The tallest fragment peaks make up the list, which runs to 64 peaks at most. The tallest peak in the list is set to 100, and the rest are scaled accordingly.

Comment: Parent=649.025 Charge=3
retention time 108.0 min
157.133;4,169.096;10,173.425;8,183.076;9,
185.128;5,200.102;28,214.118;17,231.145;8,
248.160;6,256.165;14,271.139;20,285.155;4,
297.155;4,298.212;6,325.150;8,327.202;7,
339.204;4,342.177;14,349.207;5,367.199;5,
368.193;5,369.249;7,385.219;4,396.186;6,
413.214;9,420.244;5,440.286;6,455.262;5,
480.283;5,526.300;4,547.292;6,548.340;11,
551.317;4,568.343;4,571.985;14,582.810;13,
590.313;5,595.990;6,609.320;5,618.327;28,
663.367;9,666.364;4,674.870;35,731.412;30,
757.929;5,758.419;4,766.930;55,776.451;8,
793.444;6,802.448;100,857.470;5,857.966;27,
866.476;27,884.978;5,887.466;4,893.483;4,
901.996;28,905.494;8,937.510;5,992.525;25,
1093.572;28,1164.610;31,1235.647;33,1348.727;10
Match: AAAQAALLAATSEIDKATTK 0.99
PTMs: none
Theoretical neutral mass: 1944.0528 Da
Matched intensity: 84%
Bonds covered: 18 of 19
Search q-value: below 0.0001
Protein: Small ribosomal subunit protein bS20 (rpsT, C0CYW2)
Position in protein: 53-72
Stretches of unproven order: T19-K20
Assigned peaks: y16++ = 802.448, y15++ = 766.930, y13++ = 674.870, y12 = 1235.647, y11 = 1164.610, y14++ = 731.412, AQ internal = 200.102, y18++ = 901.996, y12++ = 618.327, y10 = 1093.572, y17-NH3++ = 857.966, y17++ = 866.476, y9 = 992.525, AAQ internal = 271.139, b3 = 214.118, b4 = 342.177, AAL internal = 256.165, y11++ = 582.810, y5 = 548.340, y13 = 1348.727, b5 = 413.214, y6 = 663.367, y8 = 905.494, y7 = 776.451, b4-NH3 = 325.150, AALL internal = 369.249, b5-NH3 = 396.186, ALL internal = 298.212, y10++ = 547.292, y16-H2O++ = 793.444, y2 = 248.160, y17-H2O++ = 857.470, y15-H2O++ = 757.929, y3 = 349.207, y19++ = 937.510, AL internal = 185.128, y12-H2O++ = 609.320, y4 = 420.244, y18-NH3++ = 893.483, a5 = 385.219, y15-NH3++ = 758.419, AL-CO internal = 157.133

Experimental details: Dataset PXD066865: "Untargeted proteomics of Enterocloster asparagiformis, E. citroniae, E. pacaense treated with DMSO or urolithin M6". The sample: material: cell lysate; treatment: vehicle (DMSO); time: 4 h. Proteins were cut into peptides with trypsin. Run on Orbitrap Fusion.